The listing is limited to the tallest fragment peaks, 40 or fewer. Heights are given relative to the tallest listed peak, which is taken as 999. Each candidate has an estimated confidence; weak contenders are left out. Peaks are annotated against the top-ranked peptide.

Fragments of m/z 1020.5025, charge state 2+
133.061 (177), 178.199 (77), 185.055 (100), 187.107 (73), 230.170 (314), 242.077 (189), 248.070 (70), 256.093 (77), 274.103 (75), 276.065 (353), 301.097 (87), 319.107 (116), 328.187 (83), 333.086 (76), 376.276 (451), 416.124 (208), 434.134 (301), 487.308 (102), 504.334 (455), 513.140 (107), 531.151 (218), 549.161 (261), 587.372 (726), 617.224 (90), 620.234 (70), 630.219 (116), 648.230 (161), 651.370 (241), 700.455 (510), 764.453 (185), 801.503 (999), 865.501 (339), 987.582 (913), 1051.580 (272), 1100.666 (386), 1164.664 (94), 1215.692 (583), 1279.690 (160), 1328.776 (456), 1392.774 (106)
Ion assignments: 376.276 (y1 +K(tmt)), 504.334 (y2 +Q), 651.370 (y3 +M(ox)), 764.453 (y4 +L), 865.501 (y5 +T), 1051.580 (y6 +W), 1164.664 (y7 +L), 1279.690 (y8 +D), 1392.774 (y9 +L), 276.065 (b2 +DC(cam)), 333.086 (b3 +G), 434.134 (b4 +T), 549.161 (b5 +D), 648.230 (b6 +V), 487.308 (y2-17), 587.372 (y3-64), 700.455 (y4-64), 801.503 (y5-64), 987.582 (y6-64), 1100.666 (y7-64), 1215.692 (y8-64), 1328.776 (y9-64), 416.124 (b4-18), 531.151 (b5-18), 630.219 (b6-18), 248.070 (a2), 620.234 (a6), 256.093 (internal GTD-18), 274.103 (internal GTD), 301.097 (internal C(cam)GT-18), 319.107 (internal C(cam)GT), 328.187 (internal DVL), 230.170 (tag ion)
Interpretation: DC(cam)GTDVLDLWTLM(ox)QK(tmt)
ID confidence: very high, 99%
Mods: carbamidomethylation on C2, oxidation on M13 and a TMT 6/10/11-plex tag on K15
Elemental formula: C85[13C]4H143N20[15N]O29S2
Matched intensity: 92%
Bonds covered: 13 of 14
Species: Mus musculus

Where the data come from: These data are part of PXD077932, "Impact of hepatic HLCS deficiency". Sample source (organism): Mus musculus. Proteins were proteolysed with trypsin. Acquisition: HCD on Orbitrap Fusion Lumos.